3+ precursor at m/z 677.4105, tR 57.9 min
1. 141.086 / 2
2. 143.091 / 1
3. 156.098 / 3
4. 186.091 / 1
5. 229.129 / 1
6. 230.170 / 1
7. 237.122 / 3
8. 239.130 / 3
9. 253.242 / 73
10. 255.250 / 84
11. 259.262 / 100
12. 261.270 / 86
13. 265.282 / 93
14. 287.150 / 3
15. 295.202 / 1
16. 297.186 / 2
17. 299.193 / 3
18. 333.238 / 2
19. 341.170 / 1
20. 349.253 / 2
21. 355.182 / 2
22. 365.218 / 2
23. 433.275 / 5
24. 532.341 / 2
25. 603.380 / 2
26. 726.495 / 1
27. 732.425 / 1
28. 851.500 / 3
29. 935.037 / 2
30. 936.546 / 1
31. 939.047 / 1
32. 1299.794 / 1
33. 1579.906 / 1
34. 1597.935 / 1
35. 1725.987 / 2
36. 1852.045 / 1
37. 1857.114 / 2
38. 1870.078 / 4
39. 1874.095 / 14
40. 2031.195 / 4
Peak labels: 1299.79 y6 | 1597.94 y9 | 433.28 b1 | 532.34 b2 | 603.38 b3 | 1579.91 b9
Suggested sequence: [+304.2071]-QVAQSEAEK[+304.2071]K[+304.2071] - high, 90%
Modified residues: a TMTpro tag on the N-terminus, a TMTpro tag on K9 and a TMTpro tag on K10 | Precursor error: +5.3 ppm | Matched intensity: 2% | Cleavages seen: 5 of 9 | Neutral mass: 2029.210 Da

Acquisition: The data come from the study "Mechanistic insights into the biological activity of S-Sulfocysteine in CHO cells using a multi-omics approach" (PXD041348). The analysed material came from Cricetulus griseus. Conditions of this sample: run type: fraction series; strain: CHO-K1 GS; material: cells; extract: tryptic peptides, high pH reversed-phase fraction; fraction: fraction 3. Proteolysis was carried out with trypsin. The mass spectrometer used for acquisition was timsTOF Pro.